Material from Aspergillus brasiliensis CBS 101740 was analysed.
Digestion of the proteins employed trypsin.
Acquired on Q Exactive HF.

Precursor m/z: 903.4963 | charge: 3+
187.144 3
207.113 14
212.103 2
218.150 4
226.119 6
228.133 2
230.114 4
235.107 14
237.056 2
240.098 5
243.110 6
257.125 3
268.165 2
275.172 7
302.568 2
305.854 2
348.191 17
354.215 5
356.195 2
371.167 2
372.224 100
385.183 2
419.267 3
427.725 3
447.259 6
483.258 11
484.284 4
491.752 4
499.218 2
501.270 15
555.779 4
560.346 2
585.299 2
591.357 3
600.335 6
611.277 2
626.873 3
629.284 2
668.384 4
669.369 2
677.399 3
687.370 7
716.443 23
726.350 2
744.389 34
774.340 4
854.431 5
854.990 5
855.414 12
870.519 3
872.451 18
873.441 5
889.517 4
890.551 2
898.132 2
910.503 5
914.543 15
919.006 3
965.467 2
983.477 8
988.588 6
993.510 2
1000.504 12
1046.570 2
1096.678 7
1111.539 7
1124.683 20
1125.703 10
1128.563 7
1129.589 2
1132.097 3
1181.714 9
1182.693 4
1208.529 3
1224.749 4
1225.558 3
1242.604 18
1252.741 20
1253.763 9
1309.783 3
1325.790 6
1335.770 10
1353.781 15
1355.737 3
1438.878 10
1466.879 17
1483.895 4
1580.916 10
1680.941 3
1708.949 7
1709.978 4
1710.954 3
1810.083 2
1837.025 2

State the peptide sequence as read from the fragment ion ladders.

The neutral mass of the precursor (m/z 903.4963, 3+) is 2707.467 Da.

y series, read from the C-terminus, beginning at water plus a proton (19.018):
y2 218.150: +199.132 = a gap (could be A + K, in either order)
y3 275.172: +57.022 = G
y4 372.224: +97.052 = P
y5 501.270: +129.046 = E
y6 600.335: +99.065 = V
y7 687.370: +87.035 = S
y8 744.389: +57.019 = G
y9 872.451: +128.062 = Q
y10 1000.504: +128.053 = Q
y11 1128.563: +128.059 = Q
y12 1242.604: +114.041 = N
MH+ exceeds the last y ion by 1465.87, corresponding to a gap, left open

b series, N-terminal residue first, counted from a proton (1.007):
b2 235.107: +234.100 = a gap (could be A + Y, or F + S, or H + P, in either order)
b3 348.191: +113.084 = L/I
b4 447.259: +99.068 = V
b5 560.346: +113.087 = L/I
b6 716.443: +156.097 = R
b8 914.543: +198.100 = a gap (could be P + T, in either order)
b10 1124.683: +210.140 = a gap (could be L/I + P, in either order)
b11 1181.714: +57.031 = G
b12 1252.741: +71.027 = A
b13 1353.781: +101.040 = T
b14 1466.879: +113.098 = L/I
b15 1580.916: +114.037 = N
b17 1837.025: +256.109 = a mass that would fit Q + Q

Partial sequence: {234.100}LVLR{198.100}{210.140}GATLNQQQGSVEPG{199.132}. Any L could be I.

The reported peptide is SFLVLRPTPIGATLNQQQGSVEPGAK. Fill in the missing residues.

234.100 Da is SF, whose residues add up to 234.100.
198.100 Da is PT, whose residues add up to 198.100.
210.140 Da is PI, whose residues add up to 210.137.
199.132 Da is AK, whose residues add up to 199.132.
Peptide mass: 2707.466 Da (calculated).

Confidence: 99%
Ion assignments: y2 = 218.150, y3 = 275.172, y4 = 372.224, y5 = 501.270, y6 = 600.335, y7 = 687.370, y8 = 744.389, y9 = 872.451, y10 = 1000.504, y11 = 1128.563, y12 = 1242.604, b2 = 235.107, b3 = 348.191, b4 = 447.259, b5 = 560.346, b6 = 716.443, b8 = 914.543, b10 = 1124.683, b11 = 1181.714, b11²⁺ = 591.357, b12 = 1252.741, b12²⁺ = 626.873, b13 = 1353.781, b13²⁺ = 677.399, b14 = 1466.879, b15 = 1580.916, b16²⁺ = 854.990, b17 = 1837.025, y4-H2O = 354.215, y5-H2O = 483.258, y9-H2O = 854.431, y9-NH3 = 855.414, y9-H2O²⁺ = 427.725, y10-NH3 = 983.477, y10-H2O²⁺ = 491.752, y11-NH3 = 1111.539, y11-H2O²⁺ = 555.779, b13-H2O = 1335.770, b13-H2O²⁺ = 668.384, b17-NH3²⁺ = 910.503, b20-NH3²⁺ = 1046.570, a2 = 207.113, a4 = 419.267, a12 = 1224.749, a13 = 1325.790, a14 = 1438.878, int. GAT-H2O = 212.103, int. PGA = 226.119, int. LN = 228.133, int. GAT = 230.114, int. NQ = 243.110, int. QQ = 257.125, int. PIG = 268.165, int. LNQ = 356.195, int. NQQ = 371.167, int. QQQ = 385.183